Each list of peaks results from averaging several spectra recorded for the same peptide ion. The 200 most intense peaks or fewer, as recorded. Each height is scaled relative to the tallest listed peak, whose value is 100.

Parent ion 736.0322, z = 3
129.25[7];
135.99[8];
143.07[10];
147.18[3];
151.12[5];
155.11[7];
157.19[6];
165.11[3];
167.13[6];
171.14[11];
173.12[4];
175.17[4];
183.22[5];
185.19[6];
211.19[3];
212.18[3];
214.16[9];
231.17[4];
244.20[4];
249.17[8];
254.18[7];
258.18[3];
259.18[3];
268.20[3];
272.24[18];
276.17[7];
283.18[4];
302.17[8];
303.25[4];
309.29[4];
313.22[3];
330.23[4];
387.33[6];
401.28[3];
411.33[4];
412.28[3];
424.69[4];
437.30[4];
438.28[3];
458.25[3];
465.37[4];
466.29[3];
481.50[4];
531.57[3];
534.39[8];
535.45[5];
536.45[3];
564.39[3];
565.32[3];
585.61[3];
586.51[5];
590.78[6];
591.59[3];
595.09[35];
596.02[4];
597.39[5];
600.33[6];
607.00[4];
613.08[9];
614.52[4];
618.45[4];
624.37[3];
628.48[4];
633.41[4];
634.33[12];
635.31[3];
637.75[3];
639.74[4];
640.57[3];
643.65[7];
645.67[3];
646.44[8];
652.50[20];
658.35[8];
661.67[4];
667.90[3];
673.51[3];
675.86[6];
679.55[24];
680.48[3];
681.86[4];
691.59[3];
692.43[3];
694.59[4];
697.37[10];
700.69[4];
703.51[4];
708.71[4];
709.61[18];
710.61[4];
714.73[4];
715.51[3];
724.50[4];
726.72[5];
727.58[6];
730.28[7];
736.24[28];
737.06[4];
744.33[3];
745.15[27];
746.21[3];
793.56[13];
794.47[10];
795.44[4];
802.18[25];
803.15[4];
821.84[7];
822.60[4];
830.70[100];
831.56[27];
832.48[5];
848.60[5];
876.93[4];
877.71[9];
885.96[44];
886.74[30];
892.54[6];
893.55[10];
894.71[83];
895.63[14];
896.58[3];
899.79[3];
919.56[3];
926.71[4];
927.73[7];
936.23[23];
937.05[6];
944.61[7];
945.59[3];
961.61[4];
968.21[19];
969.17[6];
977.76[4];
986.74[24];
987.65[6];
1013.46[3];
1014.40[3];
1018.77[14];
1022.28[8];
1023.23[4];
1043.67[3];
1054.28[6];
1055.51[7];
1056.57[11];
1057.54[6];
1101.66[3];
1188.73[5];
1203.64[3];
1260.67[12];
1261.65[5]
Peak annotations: 175.17 y1, 848.60 y6, 961.61 y7, 1188.73 y9, 595.09 y9 2+, 652.50 y10 2+, 709.61 y11 2+, 745.15 y12 2+, 802.18 y13 2+, 830.70 y14 2+, 894.71 y15 2+, 1018.77 y17 2+, 171.14 b2, 143.07 a2, 272.24 y2 or b3, 968.21 y16 2+ or b17 2+
Candidate sequences:
* VATM(ox)QGNANDQVLSFWRPR: firm, 99%
Formula: C95H148N30O29S; Explained intensity: 32%; Backbone bonds with an ion: 11 of 18

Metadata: The sample under study is from Zea mays. Acquired with HCD fragmentation. Fragment m/z values are accurate only to about 0.5.